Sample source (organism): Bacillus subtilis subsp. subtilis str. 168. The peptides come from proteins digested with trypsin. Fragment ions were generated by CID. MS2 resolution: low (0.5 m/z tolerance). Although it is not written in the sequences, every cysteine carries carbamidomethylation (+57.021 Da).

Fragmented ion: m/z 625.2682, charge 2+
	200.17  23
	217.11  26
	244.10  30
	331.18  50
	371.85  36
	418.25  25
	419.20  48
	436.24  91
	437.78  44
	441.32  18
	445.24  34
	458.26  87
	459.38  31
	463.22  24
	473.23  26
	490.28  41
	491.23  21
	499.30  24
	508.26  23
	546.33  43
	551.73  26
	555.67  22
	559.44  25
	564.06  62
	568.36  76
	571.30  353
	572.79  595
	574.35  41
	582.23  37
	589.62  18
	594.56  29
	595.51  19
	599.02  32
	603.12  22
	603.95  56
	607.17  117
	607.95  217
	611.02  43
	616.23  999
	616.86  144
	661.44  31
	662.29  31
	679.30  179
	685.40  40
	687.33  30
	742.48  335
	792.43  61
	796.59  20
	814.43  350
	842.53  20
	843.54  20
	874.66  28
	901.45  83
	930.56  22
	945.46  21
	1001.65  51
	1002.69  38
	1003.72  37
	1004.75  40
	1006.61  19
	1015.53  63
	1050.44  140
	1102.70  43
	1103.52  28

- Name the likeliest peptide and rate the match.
  [Carbamyl]-REEIGGESNES
How sure: 85%

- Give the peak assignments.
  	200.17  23 b1
	217.11  26 y2-H2O
	244.10  30 none
	331.18  50 y3-H2O
	371.85  36 none
	418.25  25 y4-H2O
	419.20  48 y4-NH3
	436.24  91 y4
	437.78  44 none
	441.32  18 none
	445.24  34 none
	458.26  87 b3
	459.38  31 b3 M+1
	463.22  24 none
	473.23  26 none
	490.28  41 none
	491.23  21 none
	499.30  24 none
	508.26  23 none
	546.33  43 none
	551.73  26 none
	555.67  22 none
	559.44  25 none
	564.06  62 none
	568.36  76 none
	571.30  353 b4
	572.79  595 b10^2
	574.35  41 none
	582.23  37 none
	589.62  18 none
	594.56  29 none
	595.51  19 none
	599.02  32 none
	603.12  22 none
	603.95  56 none
	607.17  117 none
	607.95  217 none
	611.02  43 none
	616.23  999 p-H2O^2
	616.86  144 none
	661.44  31 none
	662.29  31 none
	679.30  179 y7
	685.40  40 b6
	687.33  30 none
	742.48  335 none
	792.43  61 y8
	796.59  20 none
	814.43  350 b7
	842.53  20 none
	843.54  20 none
	874.66  28 none
	901.45  83 b8
	930.56  22 none
	945.46  21 none
	1001.65  51 none
	1002.69  38 none
	1003.72  37 none
	1004.75  40 none
	1006.61  19 none
	1015.53  63 b9
	1050.44  140 y10
	1102.70  43 none
	1103.52  28 none